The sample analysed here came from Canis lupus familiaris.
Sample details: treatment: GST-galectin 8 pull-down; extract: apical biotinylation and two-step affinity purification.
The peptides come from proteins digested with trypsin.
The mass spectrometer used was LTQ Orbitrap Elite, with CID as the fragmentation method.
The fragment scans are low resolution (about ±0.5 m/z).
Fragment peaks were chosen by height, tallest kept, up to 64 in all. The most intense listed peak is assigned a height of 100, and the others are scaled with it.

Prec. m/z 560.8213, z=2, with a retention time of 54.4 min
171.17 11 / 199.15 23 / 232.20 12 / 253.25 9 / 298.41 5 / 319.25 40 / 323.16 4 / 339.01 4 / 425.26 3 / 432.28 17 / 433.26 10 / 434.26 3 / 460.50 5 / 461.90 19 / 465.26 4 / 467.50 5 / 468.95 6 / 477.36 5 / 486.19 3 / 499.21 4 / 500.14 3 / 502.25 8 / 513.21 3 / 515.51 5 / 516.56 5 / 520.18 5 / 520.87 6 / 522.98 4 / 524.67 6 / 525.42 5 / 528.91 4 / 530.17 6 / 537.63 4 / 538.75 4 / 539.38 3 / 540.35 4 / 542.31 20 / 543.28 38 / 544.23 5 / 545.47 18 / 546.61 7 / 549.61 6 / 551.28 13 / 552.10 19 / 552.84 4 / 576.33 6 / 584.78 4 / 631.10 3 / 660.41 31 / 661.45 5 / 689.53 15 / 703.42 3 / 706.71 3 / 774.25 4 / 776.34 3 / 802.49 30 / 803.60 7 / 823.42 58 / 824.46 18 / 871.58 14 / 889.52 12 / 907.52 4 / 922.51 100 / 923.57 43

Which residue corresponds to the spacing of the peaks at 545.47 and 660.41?
Gap 114.94: aspartate (D), residue mass 115.03.

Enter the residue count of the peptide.
Peptide length = 10 residues.

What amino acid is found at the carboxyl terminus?
Arginine, i.e. R.

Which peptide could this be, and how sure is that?
VVVYDLLSGR, high, 99%

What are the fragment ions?
a_2 = 171.17, b_2 = 199.15, y_2 = 232.20, y_3 = 319.25, y_4 = 432.28, y_8 2+ = 461.90, y_5 = 545.47, y_5 isotope = 546.61, prec-H2O 2+ = 552.10, b_5 = 576.33, y_6 = 660.41, b_6 = 689.53, b_7 = 802.49, b_7 isotope = 803.60, y_7 = 823.42, y_7 isotope = 824.46, b_8-H2O = 871.58, b_8 = 889.52, y_8 = 922.51, y_8 isotope = 923.57

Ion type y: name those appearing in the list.
y2, y3, y4, y5, y6, y7 and y8.

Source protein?
DDB1- and CUL4-associated factor 11 (DCAF11, A0A8C0N9J0), residues 465 to 474.

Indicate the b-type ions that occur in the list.
b2, b5, b6, b7 and b8.